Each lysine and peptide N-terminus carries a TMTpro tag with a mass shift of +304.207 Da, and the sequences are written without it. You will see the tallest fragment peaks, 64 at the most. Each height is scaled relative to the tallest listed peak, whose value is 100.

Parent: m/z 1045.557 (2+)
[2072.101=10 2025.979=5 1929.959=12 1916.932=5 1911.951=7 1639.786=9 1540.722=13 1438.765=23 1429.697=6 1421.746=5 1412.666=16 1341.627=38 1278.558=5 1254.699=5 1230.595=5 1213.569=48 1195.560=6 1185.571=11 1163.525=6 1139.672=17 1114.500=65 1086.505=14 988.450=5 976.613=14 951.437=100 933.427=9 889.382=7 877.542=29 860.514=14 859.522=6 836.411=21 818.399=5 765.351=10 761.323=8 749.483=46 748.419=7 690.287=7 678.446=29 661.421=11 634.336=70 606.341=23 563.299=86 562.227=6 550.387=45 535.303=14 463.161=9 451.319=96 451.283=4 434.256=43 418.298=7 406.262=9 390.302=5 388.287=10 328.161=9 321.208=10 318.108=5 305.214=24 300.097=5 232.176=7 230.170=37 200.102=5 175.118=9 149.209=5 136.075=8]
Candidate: EEAW[+15.9949]DYVQAQVK (good)
PTMs: oxidation on W4
Intensity explained: 81%
Bonds covered: 11 of 11
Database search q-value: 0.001
From protein: CD82 antigen (Cd82, P40237)
Location: 137-148
Observed mass: 2089.099 Da
Residues the ladder does not order: none
Annotated peaks:
451.319: y1 +K
550.387: y2 +V
678.446: y3 +Q
749.483: y4 +A
877.542: y5 +Q
976.613: y6 +V
1139.672: y7 +Y
1254.699: y8 +D
434.256: b1 +E
563.299: b2 +E
634.336: b3 +A
836.411: b4 +W[+15.9949]
951.437: b5 +D
1114.500: b6 +Y
1213.569: b7 +V
1341.627: b8 +Q
1412.666: b9 +A
1540.722: b10 +Q
1639.786: b11 +V
661.421: y3-NH3
860.514: y5-NH3
1438.765: y9-H2O
818.399: b4-H2O
933.427: b5-H2O
1195.560: b7-H2O
406.262: a1
535.303: a2
606.341: a3
1086.505: a6
1185.571: a7
200.102: int. QA
318.108: int. W[+15.9949]D
328.161: int. QAQ
136.075: imm Y
305.214: whole tag

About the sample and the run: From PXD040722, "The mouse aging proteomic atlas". The specimen is from Mus musculus. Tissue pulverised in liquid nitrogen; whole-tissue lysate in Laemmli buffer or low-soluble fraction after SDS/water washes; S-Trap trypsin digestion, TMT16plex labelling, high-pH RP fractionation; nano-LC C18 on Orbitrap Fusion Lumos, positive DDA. Experimental condition: strain: C57BL/6J; genotype: wild type; mixed in run: ages 6, 15, 24 and 30 months. Proteolytic enzyme: trypsin. Mass spectrometer: Orbitrap Fusion Lumos.